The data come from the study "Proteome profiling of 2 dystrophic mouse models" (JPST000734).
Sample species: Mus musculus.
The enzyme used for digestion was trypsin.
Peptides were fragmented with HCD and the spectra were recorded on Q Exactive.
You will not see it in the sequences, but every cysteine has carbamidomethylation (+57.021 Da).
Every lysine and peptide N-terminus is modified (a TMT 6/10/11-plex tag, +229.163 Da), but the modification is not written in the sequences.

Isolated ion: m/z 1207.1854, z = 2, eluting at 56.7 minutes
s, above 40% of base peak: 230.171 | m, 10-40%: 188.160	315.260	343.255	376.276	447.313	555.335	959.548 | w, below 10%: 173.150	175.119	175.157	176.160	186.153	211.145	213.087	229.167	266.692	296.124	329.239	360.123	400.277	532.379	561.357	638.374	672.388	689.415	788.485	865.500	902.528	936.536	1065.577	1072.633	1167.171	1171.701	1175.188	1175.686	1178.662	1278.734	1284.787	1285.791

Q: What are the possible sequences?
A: LPDM[+15.9949]LNAEIVLGNVQNAK
Probability: 0.99

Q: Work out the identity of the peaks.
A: {"y1": 376.276, "y2": 447.313, "y3": 561.357, "y4": 689.415, "y5": 788.485, "y6": 902.528, "y7": 959.548, "y8": 1072.633, "y9": 1171.701, "y10": 1284.787, "b1": 343.255, "b3": 555.335, "y4-NH3": 672.388, "b4-CH4SO": 638.374, "b6-CH4SO": 865.500, "b7-CH4SO": 936.536, "b8-CH4SO": 1065.577, "b9-CH4SO": 1178.662, "a1": 315.260, "p-CH4SO++": 1175.188, "internal PD": 213.087, "internal PDM[+15.9949]": 360.123, "tag ion": 230.171, "p-CH4SO++ M+1": 1175.686, "y10 M+1": 1285.791}

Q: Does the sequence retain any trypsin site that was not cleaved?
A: It has none.

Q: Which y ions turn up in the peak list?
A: y1, y2, y3, y4, y5, y6, y7, y8, y9 and y10.

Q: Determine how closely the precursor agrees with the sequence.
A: Error +4.6 ppm vs. calculated m/z 1207.1799.